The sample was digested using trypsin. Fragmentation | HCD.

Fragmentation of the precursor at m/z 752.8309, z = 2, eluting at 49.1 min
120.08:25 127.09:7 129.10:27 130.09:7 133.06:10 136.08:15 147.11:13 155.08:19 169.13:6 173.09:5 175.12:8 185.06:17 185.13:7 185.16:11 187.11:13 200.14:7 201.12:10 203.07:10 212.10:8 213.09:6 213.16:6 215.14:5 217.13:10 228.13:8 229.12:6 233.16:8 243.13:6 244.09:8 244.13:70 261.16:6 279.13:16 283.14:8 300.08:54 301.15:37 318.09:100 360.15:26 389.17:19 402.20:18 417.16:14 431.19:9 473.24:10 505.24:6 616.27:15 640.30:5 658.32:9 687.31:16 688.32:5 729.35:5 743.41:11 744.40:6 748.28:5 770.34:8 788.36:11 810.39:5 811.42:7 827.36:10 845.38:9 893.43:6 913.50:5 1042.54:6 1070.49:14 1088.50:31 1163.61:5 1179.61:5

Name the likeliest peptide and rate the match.
1) DSDVPFDAGQATGPGA 99%

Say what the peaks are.
120.08: F immonium | 127.09: int. GP-CO | 155.08: int. GP | 173.09: int. AT | 185.06: b2-H2O | 203.07: b2 | 212.10: int. GPG | 244.09: int. DAG | 244.13: y3 | 283.14: y4-H2O | 300.08: b3-H2O | 301.15: y4 | 318.09: b3 | 360.15: int. PFD | 389.17: a4 | 402.20: y5 | 417.16: b4 | 431.19: int. PFDA | 473.24: y6 | 616.27: int. PFDAGQ | 640.30: y8-H2O | 658.32: y8 | 729.35: y9 | 1070.49: y12-H2O | 1088.50: y12